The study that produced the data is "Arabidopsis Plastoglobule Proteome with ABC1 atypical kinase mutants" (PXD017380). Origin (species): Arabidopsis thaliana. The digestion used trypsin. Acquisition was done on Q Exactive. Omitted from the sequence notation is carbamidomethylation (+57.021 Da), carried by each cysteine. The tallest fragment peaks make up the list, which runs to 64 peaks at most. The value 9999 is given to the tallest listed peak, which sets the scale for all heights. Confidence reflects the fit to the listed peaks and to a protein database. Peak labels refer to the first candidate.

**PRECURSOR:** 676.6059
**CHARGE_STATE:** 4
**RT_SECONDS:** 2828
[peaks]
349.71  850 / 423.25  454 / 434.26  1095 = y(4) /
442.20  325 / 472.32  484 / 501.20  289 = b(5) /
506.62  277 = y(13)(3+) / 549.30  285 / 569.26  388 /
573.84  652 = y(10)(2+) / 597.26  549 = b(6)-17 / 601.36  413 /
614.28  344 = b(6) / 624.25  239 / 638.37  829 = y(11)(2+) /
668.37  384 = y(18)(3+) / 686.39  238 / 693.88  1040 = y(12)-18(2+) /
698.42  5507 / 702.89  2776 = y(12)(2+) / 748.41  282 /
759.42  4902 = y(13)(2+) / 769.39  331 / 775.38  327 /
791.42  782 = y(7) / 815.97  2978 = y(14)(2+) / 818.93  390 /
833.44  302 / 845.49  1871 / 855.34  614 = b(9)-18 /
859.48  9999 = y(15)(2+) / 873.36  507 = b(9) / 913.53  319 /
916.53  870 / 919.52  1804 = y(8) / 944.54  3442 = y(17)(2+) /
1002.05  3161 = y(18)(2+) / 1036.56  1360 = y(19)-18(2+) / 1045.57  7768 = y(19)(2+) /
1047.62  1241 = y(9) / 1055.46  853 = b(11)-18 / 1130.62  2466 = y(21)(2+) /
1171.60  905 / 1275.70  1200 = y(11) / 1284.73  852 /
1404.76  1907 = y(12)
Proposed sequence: AENEGLSDGLSLIEEVKKEIDSISK
ID confidence: 0.99
Molecular formula: C115H195N29O45
Theoretical neutral mass: 2702.3862 Da
Precursor mass error: +3.1 ppm
Bonds covered: 16 of 24
Neutral mass: 2702.394 Da